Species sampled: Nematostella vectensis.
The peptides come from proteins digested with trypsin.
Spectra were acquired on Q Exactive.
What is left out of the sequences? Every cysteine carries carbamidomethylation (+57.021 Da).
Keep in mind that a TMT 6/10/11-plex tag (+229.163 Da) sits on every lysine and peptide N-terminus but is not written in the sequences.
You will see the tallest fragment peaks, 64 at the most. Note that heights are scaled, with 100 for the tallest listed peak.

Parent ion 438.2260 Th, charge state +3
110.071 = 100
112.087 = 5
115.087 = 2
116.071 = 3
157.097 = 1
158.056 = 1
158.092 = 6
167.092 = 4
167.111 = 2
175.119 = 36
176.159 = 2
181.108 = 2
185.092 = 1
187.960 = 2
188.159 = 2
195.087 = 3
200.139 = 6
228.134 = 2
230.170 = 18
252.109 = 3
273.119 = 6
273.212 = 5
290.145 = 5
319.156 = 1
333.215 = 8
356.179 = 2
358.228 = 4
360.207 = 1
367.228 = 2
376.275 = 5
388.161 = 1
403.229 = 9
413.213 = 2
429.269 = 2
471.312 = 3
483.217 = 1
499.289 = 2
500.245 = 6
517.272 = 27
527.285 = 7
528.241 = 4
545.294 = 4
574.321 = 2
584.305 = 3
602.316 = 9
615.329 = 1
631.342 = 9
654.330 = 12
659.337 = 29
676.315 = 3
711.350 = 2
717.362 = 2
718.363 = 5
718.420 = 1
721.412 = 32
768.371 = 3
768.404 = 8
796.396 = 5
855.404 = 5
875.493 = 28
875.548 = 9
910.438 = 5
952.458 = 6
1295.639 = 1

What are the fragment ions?
y1 at 175.119; y2 at 290.145; y3 at 403.229; y4 at 517.272; y5 at 654.330; y6 at 711.350; y6++ at 356.179; y7 at 768.371; y8 at 855.404; y9 at 952.458; b3 at 545.294; b4 at 602.316; b5 at 659.337; b6 at 796.396; b7 at 910.438; y1-NH3 at 158.092; y2-NH3 at 273.119; y4-NH3 at 500.245; y5-NH3++ at 319.156; b3-H2O at 527.285; b4-H2O at 584.305; a1 at 333.215; a4 at 574.321; a5 at 631.342; a6 at 768.404; int(PS-CO) at 157.097; int(GH-CO) at 167.092; int(PS) at 185.092; int(GH) at 195.087; int(NI-CO) at 200.139; int(NI) at 228.134; int(HN) at 252.109; H immonium at 110.071; R-NH3 immonium at 112.087; tag ion at 230.170

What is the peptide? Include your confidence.
MPSGGHNIDR
Probability correct: 99%